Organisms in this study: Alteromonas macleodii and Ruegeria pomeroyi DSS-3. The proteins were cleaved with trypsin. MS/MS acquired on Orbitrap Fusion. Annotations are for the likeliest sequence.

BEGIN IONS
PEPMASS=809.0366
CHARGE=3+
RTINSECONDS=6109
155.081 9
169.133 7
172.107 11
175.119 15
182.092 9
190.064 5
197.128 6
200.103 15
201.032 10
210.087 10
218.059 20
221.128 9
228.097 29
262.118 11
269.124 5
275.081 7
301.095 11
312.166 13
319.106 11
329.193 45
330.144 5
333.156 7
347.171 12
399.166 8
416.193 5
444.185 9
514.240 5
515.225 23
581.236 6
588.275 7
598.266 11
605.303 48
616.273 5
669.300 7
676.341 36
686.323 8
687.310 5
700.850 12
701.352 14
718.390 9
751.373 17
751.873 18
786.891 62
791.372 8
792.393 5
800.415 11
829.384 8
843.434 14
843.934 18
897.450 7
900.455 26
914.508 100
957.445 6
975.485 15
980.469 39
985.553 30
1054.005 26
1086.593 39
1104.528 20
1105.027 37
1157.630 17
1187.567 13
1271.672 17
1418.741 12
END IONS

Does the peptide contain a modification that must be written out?
Yes. What should be reported: carbamidomethylation on C2 and carbamidomethylation on C5.

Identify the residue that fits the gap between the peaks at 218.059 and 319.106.
The step is 101.047; threonine (T) has residue mass 101.048 and matches it.

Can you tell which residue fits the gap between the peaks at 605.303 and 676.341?
The difference is 71.038, which corresponds to alanine (A), residue mass 71.037.

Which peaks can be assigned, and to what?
{"175.119": "y1", "329.193": "y3", "605.303": "y5", "676.341": "y6", "791.372": "y7", "975.485": "y9", "1187.567": "y11", "700.850": "y13++", "751.373": "y14++", "786.891": "y15++", "843.434": "y16++", "900.455": "y17++", "980.469": "y18++", "1054.005": "y19++", "1104.528": "y20++", "218.059": "b2", "319.106": "b3", "312.166": "y3-NH3", "588.275": "y5-NH3", "301.095": "b3-H2O", "190.064": "a2", "155.081": "int. PG", "275.081": "int. C[+57.0215]N", "701.352": "y13++ iso1", "751.873": "y14++ iso1", "843.934": "y16++ iso1", "1105.027": "y20++ iso1"}

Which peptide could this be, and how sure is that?
GC[+57.0215]TFC[+57.0215]NIATGRPDALDAFEPGR
How sure: secure
Alternatives: nothing close
Likely interfering peptide: QAFNATAPVLPGFER, charge 2, m/z 809.42; its peaks: b2 200.103, b3 347.171, y6 718.390, y8 914.508, y10 1086.593, y11 1157.630, y12 1271.672, y13 1418.741